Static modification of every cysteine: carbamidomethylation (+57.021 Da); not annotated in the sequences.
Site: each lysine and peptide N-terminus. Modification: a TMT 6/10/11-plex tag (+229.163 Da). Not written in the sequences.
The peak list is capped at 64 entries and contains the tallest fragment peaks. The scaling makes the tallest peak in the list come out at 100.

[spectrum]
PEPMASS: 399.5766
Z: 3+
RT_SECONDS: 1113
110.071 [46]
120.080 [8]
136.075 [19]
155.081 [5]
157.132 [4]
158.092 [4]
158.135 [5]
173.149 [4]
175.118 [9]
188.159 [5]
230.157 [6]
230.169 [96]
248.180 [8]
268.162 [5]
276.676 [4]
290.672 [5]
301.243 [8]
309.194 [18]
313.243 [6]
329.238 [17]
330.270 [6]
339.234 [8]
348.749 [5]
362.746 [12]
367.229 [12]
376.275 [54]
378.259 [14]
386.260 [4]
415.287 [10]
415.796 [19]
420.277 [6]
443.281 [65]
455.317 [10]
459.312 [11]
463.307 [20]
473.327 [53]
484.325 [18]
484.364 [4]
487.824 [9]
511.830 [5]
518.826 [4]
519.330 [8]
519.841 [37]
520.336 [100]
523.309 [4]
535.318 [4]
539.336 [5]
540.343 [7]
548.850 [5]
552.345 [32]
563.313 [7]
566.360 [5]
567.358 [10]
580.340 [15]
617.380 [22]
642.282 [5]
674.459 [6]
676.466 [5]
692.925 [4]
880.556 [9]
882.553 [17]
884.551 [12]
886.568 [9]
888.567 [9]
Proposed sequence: VNHPGSK
Confidence: 99%
Close rivals: none found
Mods: only the fixed ones | Formula: C47[13C]8H91N13[15N]2O14 | Calculated mass: 1195.7079 Da | Mass error: +0.1 ppm | Cleavages seen: 5 of 6 | Source protein: EF-hand domain-containing protein (NUCB2, A0ABI7XS89) | Position in protein: 220-226 | Species: Felis catus | Order not shown by the fragments: P4-G5
Interpreted peaks:
110.071: immonium H
155.081: int(PG)
230.169: intact tag
290.672: b3++
301.243: a1
309.194: y4++
329.238: b1
376.275: y1
415.287: a2
443.281: b2
463.307: y2
552.345: a3
563.313: b3-NH3
580.340: b3
617.380: y4

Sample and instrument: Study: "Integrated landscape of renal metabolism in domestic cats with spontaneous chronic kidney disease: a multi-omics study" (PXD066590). organism=Felis catus. Conditions of this sample: material: kidney cortex. The proteins had been digested by trypsin. The peptides were measured on Orbitrap Fusion Lumos.